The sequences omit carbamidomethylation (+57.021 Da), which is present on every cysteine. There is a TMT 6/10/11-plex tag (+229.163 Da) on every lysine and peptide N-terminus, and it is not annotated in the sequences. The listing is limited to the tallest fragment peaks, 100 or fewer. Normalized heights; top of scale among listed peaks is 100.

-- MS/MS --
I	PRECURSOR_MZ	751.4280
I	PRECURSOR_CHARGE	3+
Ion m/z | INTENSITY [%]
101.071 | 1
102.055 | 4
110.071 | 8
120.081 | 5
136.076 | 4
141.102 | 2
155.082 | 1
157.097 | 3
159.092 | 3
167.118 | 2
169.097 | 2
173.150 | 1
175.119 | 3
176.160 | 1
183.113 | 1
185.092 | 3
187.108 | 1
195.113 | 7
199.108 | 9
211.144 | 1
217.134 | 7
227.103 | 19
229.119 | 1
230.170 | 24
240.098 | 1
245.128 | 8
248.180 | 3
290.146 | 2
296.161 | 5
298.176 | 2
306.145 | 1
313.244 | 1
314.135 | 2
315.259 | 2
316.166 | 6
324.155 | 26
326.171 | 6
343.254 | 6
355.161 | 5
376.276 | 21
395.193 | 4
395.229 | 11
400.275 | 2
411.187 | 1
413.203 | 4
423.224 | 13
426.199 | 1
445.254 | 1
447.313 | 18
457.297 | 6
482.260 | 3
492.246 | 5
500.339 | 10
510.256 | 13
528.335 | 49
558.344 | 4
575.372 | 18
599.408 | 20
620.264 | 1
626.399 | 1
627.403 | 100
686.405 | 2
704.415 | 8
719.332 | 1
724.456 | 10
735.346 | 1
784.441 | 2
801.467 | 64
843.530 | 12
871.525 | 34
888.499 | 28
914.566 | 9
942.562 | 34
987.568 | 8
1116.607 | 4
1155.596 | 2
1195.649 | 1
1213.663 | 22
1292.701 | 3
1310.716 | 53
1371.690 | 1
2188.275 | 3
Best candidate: LGGAVPFAPPEVSPEQAK - near certain
Mods: only the fixed ones | Molecular formula: C98[13C]8H168N22[15N]2O29 | Monoisotopic mass: 2251.2618 Da | Matched intensity: 91% | Protein: Uncharacterized protein FLJ45252 (Q6ZSR9) | Residues: 81-98 | Protein's organism: Homo sapiens
Ion assignments: 376.276 = y1 | 447.313 = y2 | 575.372 = y3 | 704.415 = y4 | 801.467 = y5 | 888.499 = y6 | 987.568 = y7 | 1116.607 = y8 | 1213.663 = y9 | 1310.716 = y10 | 343.254 = b1 | 400.275 = b2 | 457.297 = b3 | 528.335 = b4 | 627.403 = b5 | 724.456 = b6 | 871.525 = b7 | 942.562 = b8 | 558.344 = y3-NH3 | 686.405 = y4-H2O | 784.441 = y5-NH3 | 1195.649 = y9-H2O | 1292.701 = y10-H2O | 315.259 = a1 | 500.339 = a4 | 599.408 = a5 | 843.530 = a7 | 914.566 = a8 | 141.102 = int AP-CO | 157.097 = int SP-CO | 167.118 = int PP-CO | 169.097 = int AP | 185.092 = int SP | 187.108 = int VS | 195.113 = int PP | 199.108 = int PE-CO | 217.134 = int PF-CO | 227.103 = int PE | 229.119 = int EV | 245.128 = int PF | 306.145 = int PPE-H2O | 314.135 = int SPE | 316.166 = int PFA | 324.155 = int PPE | 326.171 = int PEV | 355.161 = int PEQ | 395.193 = int APPE | 413.203 = int PEVS | 423.224 = int PPEV | 426.199 = int PEQA | 510.256 = int PPEVS | 101.071 = imm Q | 102.055 = imm E | 120.081 = imm F | 230.170 = whole tag

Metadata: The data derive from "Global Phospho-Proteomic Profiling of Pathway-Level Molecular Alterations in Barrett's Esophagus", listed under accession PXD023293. The sample was sourced from Homo sapiens. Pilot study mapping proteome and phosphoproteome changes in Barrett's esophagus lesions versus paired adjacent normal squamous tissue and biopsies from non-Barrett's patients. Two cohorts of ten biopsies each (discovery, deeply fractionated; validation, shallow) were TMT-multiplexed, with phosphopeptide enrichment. Recorded for this sample: material: esophageal biopsy; multiplexed: Barrett's esophagus, paired adjacent normal and non-Barrett's control biopsies. Digestion of the proteins employed trypsin. Mass spectrometer: Q Exactive HF-X. Charge deconvolution was applied to those fragments whose charge was readable.